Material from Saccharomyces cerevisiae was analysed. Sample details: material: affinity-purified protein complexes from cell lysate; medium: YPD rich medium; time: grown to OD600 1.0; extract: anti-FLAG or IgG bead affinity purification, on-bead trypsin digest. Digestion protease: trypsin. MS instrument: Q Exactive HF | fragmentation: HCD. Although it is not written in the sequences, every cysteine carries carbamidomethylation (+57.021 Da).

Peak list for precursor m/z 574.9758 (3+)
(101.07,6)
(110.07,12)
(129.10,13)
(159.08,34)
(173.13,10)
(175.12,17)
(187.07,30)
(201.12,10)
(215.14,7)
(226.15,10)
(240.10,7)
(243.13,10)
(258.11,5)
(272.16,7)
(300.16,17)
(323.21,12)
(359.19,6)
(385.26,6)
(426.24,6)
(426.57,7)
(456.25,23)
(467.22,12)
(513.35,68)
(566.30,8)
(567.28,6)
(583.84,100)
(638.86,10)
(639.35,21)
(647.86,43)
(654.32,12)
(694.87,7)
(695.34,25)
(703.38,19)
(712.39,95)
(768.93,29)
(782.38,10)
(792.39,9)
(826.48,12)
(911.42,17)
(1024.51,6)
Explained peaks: y1 +R 175.12, y3 +PL 385.26, y4 +K 513.35, y7 +PTD 826.48, y10^2+ +PSR 583.84, y11^2+ +Q 647.86, y12^2+ +E 712.39, y13^2+ +I 768.93, b2 +DA 187.07, b3 +I 300.16, y11-18^2+ 638.86, y11-17^2+ 639.35, y12-18^2+ 703.38, a2 159.08, a3 272.16, internal IE-28 215.14, internal KP 226.15, internal EQ-18 240.10, internal IE 243.13, internal EQ 258.11, internal PSRPTD 654.32, imm(Q) 101.07
Best candidate: DAIEQPSRPTDKPLR [0.99]
Calculated mass: 1721.9060 Da | Precursor error: -0.3 ppm | Explained intensity: 74% | Bond coverage: 8 of 14 | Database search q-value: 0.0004 | Protein: Elongation factor 1-alpha (TEF1, P02994) | Protein positions: 231-245 | Peptide ends: one end was not made by the enzyme